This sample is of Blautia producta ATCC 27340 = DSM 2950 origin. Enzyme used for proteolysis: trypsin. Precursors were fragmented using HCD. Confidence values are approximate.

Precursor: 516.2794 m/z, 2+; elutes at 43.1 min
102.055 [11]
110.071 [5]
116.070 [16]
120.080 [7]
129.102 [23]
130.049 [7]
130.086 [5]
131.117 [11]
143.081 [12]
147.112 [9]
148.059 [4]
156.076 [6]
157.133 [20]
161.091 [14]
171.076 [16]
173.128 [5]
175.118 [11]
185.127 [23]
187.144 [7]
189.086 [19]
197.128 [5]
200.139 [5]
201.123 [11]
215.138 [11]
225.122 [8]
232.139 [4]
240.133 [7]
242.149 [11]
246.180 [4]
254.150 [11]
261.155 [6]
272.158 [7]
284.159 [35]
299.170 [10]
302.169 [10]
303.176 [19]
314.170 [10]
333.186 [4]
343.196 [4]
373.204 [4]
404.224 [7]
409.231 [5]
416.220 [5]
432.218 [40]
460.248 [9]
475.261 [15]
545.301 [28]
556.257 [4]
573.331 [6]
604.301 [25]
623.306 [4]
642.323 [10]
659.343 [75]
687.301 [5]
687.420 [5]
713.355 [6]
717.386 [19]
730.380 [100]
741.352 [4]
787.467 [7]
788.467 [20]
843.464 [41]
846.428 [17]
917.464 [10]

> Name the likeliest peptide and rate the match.
  STLANIEAGR | 0.99

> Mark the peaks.
730.380 [y7]; 659.343 [y6]; 843.464 [y8]; 432.218 [y4]; 284.159 [b3-H2O]; 545.301 [y5]; 185.127 [internal-LA]; 157.133 [internal-LA-CO]; 303.176 [y3]; 189.086 [b2]; 171.076 [b2-H2O]; 161.091 [a2]; 102.055 [imm. E]; 215.138 [internal-TL]; 175.118 [y1]; 314.170 [internal-IEA]; 302.169 [b3]; 642.323 [y6-NH3]; 299.170 [internal-LAN]; 187.144 [internal-TL-CO]; 713.355 [y7-NH3]; 197.128 [internal-TL-H2O]; 232.139 [y2]; 373.204 [b4]
Another precursor seems to contribute: IQTLIAQNK (2+), giving 147.112 [y1]; 242.149 [b2]; 261.155 [y2]; 343.196 [b3]; 460.248 [y4]; 573.331 [y5]; 787.467 [y7]